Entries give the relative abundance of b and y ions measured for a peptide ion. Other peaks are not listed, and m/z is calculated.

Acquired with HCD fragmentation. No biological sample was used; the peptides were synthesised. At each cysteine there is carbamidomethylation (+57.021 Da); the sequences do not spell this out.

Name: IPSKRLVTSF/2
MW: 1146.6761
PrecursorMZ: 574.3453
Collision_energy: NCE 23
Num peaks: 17
166.086 8 y1
211.144 5 b2
253.118 6 y2
354.166 5 y3
397.766 3 b7^2
426.271 1 b4
448.290 11 b8^2
469.277 8 y8^2
491.806 14 b9^2
517.803 100 y9^2
582.372 2 b5
722.420 4 y6
794.525 9 b7
850.515 1 y7
895.572 2 b8
937.547 14 y8
1034.599 10 y9

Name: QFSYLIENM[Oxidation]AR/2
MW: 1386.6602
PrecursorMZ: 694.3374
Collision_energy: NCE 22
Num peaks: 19
175.119 8 y1
246.156 6 y2
276.134 38 b2
363.166 11 b3
393.191 5 y3
431.726 3 y7^2
507.234 31 y4
513.258 7 y8^2
526.230 7 b4
556.774 6 y9^2
636.277 100 y5
639.314 15 b5
749.361 82 y6
752.398 9 b6
862.445 50 y7
1025.508 20 y8
1112.541 58 y9
1213.556 2 b10
1259.609 4 y10

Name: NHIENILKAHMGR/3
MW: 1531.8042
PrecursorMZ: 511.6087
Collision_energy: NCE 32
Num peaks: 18
175.119 64 y1
232.140 13 y2
250.624 20 y4^2
252.109 70 b2
286.142 19 y5^2
363.181 24 y3
365.193 24 b3
494.236 19 b4
500.240 78 y4
520.295 19 y9^2
571.277 100 y5
584.816 46 y10^2
608.279 30 b5
641.358 61 y11^2
699.372 74 y6
709.888 13 y12^2
721.363 62 b6
812.456 18 y7